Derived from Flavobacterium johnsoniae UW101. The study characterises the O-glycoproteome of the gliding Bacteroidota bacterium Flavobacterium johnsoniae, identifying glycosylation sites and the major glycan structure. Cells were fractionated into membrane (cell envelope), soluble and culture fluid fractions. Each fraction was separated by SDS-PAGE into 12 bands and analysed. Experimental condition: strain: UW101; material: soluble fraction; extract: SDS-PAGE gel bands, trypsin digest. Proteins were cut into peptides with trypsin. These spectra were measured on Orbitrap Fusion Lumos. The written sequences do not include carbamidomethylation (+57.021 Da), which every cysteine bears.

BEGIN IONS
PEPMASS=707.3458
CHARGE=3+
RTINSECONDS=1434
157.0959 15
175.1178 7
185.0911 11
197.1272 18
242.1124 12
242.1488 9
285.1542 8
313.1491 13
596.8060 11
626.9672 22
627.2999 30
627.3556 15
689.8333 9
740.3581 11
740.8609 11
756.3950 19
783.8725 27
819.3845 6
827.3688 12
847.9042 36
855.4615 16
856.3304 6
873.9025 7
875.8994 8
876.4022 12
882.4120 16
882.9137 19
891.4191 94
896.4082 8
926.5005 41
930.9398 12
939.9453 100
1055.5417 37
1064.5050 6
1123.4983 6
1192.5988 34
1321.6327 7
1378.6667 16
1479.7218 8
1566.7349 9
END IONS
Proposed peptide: AAVPSGASTGEHEAVELRD(-h2o)GGK (confidence 80%); alternatively something unlisted (confidence 20%)
Precursor neutral mass: 2119.016 Da
Ions assigned:
* 939.9453 = y19++
* 891.4191 = y18++
* 926.5005 = y9
* 1055.5417 = y10
* 847.9042 = y17++
* 1192.5988 = y11
* 627.2999 = y19+++ iso1
* 783.8725 = y15++
* 626.9672 = y19+++
* 756.3950 = y7
* 882.9137 = y18-NH3++
* 197.1272 = internal VP
* 882.4120 = y18-H2O++
* 1378.6667 = y13
* 855.4615 = y8
* 627.3556 = y6
* 157.0959 = internal PS-CO
* 313.1491 = internal PSGA
* 242.1124 = internal PSG
* 930.9398 = y19-H2O++
* 740.8609 = y14++ iso1
* 596.8060 = y11++
* 185.0911 = internal PS
* 740.3581 = y14++
* 1566.7349 = y15
* 242.1488 = b3
* 689.8333 = y13++
* 1479.7218 = y14
* 1321.6327 = y12
* 819.3845 = y16++